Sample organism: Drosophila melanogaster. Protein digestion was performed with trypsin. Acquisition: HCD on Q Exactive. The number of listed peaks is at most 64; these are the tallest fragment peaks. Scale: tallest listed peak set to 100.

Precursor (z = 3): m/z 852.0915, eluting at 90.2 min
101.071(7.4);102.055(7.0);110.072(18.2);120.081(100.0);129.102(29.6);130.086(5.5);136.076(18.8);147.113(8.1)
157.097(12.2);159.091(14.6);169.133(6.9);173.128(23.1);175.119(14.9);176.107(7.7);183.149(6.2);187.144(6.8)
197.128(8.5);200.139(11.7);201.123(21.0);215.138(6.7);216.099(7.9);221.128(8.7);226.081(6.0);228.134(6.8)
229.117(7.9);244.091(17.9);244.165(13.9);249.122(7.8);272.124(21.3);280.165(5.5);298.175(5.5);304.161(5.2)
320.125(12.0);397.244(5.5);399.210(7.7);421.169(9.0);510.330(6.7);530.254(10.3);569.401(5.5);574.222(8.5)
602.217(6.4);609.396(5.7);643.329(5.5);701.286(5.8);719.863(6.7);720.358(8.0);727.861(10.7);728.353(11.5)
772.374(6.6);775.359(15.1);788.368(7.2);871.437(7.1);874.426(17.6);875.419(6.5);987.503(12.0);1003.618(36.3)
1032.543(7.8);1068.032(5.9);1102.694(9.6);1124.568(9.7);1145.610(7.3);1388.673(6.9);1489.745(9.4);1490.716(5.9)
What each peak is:
y1 +R 175.12
y2 +E 304.16
y4 +PE 530.25
y7 +GST 775.36
y8 +V 874.43
y9 +I 987.50
y10 +H 1124.57
y12 +TY 1388.67
y13 +T 1489.75
b3 +DGF 320.13
b4 +T 421.17
imm. E 102.06
imm. H 110.07
imm. F 120.08
imm. Y 136.08
Peptide matches: {"DGFTGFDVLLTTYHIVGSTPEER": "90%"}
Formula: C115H172N28O38; Precursor error: +5.5 ppm; Matched intensity: 36%; Backbone bonds with an ion: 11 of 22; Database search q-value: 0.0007; Source protein: SWI/SNF-related matrix-associated actin-dependent regulator of chromatin subfamily A containing DEAD/H box 1 homolog (Etl1, Q9VL72); Location: 386-408; Organism: Drosophila melanogaster; Stretches of unproven order: D1-F3, G5-L10, T12-Y13, G17-T19, P20-E21